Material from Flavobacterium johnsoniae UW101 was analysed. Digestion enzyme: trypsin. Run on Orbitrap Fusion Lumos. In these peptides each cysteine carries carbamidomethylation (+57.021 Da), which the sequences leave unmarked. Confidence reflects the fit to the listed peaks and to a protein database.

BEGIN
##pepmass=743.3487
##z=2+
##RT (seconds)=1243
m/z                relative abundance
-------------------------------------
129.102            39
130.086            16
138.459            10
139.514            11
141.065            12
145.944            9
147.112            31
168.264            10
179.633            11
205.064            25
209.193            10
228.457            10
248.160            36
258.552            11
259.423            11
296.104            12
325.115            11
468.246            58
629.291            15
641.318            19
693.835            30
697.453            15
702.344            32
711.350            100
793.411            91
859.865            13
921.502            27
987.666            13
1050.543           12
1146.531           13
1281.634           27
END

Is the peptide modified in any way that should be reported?
Yes. To be listed: oxidation on M2.

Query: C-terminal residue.
Residue: lysine (K).

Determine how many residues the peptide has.
A total of 14 residues.

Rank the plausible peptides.
#1 GM(ox)GSSEKPLDGYTK 99%

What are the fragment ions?
y1-H2O	129.102
y1-NH3	130.086
b2-CH4SO	141.065
y1	147.112
b2	205.064
y2	248.160
y4	468.246
b7-CH4SO	629.291
y12(2+)	641.318
parent-CH4SO(2+)	711.350
y7	793.411
y8	921.502
y9	1050.543
y12	1281.634

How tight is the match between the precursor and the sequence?
We calculate m/z 743.3481, so the error is +0.8 ppm.

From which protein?
Alpha/beta hydrolase fold protein (Fjoh_3105, A5FF96), residues 72 to 85.

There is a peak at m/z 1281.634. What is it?
Peak at m/z 1281.634, assigned y12: the last 12 residues (GSSEKPLDGYTK), charge 1+.